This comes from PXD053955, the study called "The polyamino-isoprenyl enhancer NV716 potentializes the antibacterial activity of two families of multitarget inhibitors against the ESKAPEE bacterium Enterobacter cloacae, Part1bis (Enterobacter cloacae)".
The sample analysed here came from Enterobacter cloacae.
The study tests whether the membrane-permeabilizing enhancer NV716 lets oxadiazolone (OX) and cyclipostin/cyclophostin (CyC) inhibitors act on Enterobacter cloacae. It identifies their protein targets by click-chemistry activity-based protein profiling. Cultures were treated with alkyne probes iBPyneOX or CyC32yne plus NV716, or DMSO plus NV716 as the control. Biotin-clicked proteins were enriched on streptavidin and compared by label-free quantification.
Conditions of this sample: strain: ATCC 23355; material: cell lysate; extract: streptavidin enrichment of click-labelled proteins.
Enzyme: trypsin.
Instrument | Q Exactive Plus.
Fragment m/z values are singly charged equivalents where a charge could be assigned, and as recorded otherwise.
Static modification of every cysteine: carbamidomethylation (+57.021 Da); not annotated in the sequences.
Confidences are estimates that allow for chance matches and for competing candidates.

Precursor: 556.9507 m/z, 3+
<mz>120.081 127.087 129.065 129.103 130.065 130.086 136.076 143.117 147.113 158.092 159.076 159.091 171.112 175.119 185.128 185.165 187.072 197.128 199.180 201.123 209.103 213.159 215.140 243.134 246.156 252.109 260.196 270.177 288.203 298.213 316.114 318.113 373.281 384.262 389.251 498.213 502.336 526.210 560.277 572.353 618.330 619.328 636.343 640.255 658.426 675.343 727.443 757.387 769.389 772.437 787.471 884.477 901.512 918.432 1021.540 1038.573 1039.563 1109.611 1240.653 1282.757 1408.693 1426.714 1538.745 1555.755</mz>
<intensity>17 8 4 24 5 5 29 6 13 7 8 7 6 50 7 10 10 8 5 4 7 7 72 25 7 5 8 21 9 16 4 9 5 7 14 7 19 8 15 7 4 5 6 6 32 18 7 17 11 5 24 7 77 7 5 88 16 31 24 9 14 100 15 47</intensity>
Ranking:
  LEGEMAHNEGVLTLR - 0.99
Formula: C70H117N21O24S | Bond coverage: 12 of 14 | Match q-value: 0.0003 | Species: Enterobacter cloacae | Order taken from the database: G3-E4, G10-V11
Labelled peaks: y1 at 175.119; y2 at 288.203; y3 at 389.251; y4 at 502.336; y6 at 658.426; y7 at 787.471; y8 at 901.512; y9 at 1038.573; y10 at 1109.611; y11 at 1240.653; y13 at 1426.714; y14 at 1555.755; b2 at 243.134; y1-17 at 158.092; y9-17 at 1021.540; y13-18 at 1408.693; b10-17(2+) at 526.210; a2 at 215.140; EG-28 internal at 159.076; VL-28 internal at 185.165; EG internal at 187.072; AH internal at 209.103; VL internal at 213.159; HN internal at 252.109; EGE internal at 316.114; GEM internal at 318.113